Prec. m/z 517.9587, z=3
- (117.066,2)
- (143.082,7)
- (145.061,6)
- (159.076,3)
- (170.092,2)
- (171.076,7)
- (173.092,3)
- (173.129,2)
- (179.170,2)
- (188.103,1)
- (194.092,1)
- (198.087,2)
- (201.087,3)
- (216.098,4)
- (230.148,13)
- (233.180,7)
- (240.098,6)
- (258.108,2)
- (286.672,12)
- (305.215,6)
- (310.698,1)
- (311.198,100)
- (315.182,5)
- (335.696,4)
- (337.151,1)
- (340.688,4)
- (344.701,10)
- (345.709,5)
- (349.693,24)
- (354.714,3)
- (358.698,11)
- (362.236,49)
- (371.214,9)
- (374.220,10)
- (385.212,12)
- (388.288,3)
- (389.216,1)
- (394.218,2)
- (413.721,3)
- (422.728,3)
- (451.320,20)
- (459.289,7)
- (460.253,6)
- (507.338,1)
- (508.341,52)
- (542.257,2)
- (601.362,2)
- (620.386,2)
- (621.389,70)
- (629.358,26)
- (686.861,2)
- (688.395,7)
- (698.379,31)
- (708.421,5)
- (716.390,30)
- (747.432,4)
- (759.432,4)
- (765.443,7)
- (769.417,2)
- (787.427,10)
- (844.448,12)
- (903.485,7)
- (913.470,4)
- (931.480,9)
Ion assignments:
451.320 y1
508.341 y2
621.389 y3
311.198 y3²⁺
708.421 y4
354.714 y4²⁺
765.443 y5
362.236 b1
459.289 b2
629.358 b4
716.390 b5
787.427 b6
844.448 b7
931.480 b8
345.709 y4-H2O²⁺
747.432 y5-H2O
374.220 y5-H2O²⁺
698.379 b5-H2O
769.417 b6-H2O
913.470 b8-H2O
601.362 a4
688.395 a5
759.432 a6
903.485 a8
117.066 internal GS-CO
143.082 internal P(ox)G-CO
145.061 internal GS
159.076 internal SA
171.076 internal P(ox)G
173.092 internal SP(ox)-CO
198.087 internal GSA-H2O
201.087 internal SP(ox)
216.098 internal GSA
240.098 internal P(ox)GS-H2O
258.108 internal P(ox)GS
305.215 tag ion
Candidate: (tmtpro)-GPP(ox)GSAGSP(ox)GK(tmtpro)
Match confidence: moderate
Precursor neutral mass: 1550.854 Da

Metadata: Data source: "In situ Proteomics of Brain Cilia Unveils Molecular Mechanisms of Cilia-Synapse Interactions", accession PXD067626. Source species: Mus musculus. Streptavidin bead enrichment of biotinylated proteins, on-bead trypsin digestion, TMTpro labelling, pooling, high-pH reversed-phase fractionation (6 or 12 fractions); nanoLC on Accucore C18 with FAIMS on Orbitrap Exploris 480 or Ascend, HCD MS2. Sample details: extract: streptavidin-enriched biotinylated proteins; fraction: fraction 5. The sample was digested using trypsin. Fragmentation | HCD.